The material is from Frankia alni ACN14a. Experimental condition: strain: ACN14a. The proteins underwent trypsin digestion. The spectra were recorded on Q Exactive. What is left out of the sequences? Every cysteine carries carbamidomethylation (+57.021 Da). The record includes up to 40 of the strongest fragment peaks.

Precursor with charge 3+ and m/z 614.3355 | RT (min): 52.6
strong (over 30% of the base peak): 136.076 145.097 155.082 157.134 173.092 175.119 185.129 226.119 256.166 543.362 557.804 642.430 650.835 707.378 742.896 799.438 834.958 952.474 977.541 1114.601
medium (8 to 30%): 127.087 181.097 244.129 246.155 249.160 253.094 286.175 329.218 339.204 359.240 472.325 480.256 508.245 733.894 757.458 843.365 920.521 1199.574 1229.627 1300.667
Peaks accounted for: 175.119 [y1 +R], 246.155 [y2 +A], 359.240 [y3 +L], 472.325 [y4 +L], 543.362 [y5 +A], 642.430 [y6 +V], 757.458 [y7 +D], 920.521 [y8 +Y], 977.541 [y9 +G], 1114.601 [y10 +H], 557.804 [y10^2], 1229.627 [y11 +D], 1300.667 [y12 +A], 650.835 [y12^2], 707.378 [y13^2 +L], 742.896 [y14^2 +A], 799.438 [y15^2 +L], 834.958 [y16^2 +A], 173.092 [b2 +AT], 244.129 [b3 +A], 1199.574 [b12], 733.894 [y14-H2O^2], 155.082 [b2-H2O], 226.119 [b3-H2O], 339.204 [b4-H2O], 145.097 [a2], 157.134 [int AL-CO], 185.129 [int AL], 253.094 [int DH], 256.166 [int ALA], 286.175 [int TAL], 136.076 [imm. Y]
Ranking:
1) ATALALADHGYDVALLAR (prob. 0.99)
Modified residues: none
Theoretical neutral mass: 1839.9843 Da
Error: +0.2 ppm
Bonds covered: 16 of 17
Species: Frankia alni
Precursor neutral mass: 1839.985 Da
Stretches of unproven order: A1-T2